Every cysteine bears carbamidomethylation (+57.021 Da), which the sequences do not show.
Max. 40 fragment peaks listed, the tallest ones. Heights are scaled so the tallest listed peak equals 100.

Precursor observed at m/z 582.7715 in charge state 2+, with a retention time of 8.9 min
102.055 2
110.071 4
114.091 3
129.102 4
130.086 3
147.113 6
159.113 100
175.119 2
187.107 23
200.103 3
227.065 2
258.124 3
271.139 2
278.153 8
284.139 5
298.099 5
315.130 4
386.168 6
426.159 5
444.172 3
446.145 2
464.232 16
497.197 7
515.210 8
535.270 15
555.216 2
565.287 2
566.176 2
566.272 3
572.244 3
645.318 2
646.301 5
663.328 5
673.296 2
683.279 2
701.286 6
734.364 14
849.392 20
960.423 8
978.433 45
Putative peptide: SVEDAQAWMK (99%)
Chemical formula: C50H77N13O17S
Calculated monoisotopic mass: 1163.5281 Da
Cleavages seen: 8 of 9
Neutral mass: 1163.528 Da
Order taken from the database: S1-V2
Peak assignments:
102.055 2 imm(E)
110.071 4 unassigned
114.091 3 unassigned
129.102 4 y1-H2O
130.086 3 y1-NH3
147.113 6 y1
159.113 100 a2
175.119 2 unassigned
187.107 23 b2
200.103 3 AQ internal
227.065 2 unassigned
258.124 3 AW internal
271.139 2 AQA internal
278.153 8 y2
284.139 5 unassigned
298.099 5 unassigned
315.130 4 DAQ internal
386.168 6 DAQA internal
426.159 5 unassigned
444.172 3 EDAQ internal
446.145 2 unassigned
464.232 16 y3
497.197 7 unassigned
515.210 8 unassigned
535.270 15 y4
555.216 2 unassigned
565.287 2 unassigned
566.176 2 unassigned
566.272 3 unassigned
572.244 3 unassigned
645.318 2 unassigned
646.301 5 y5-NH3
663.328 5 y5
673.296 2 unassigned
683.279 2 unassigned
701.286 6 unassigned
734.364 14 y6
849.392 20 y7
960.423 8 y8-H2O
978.433 45 y8

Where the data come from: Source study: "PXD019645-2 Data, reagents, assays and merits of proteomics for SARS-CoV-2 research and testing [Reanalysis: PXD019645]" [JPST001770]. The proteins were cleaved with trypsin. Note that the instrument was Orbitrap Fusion Lumos.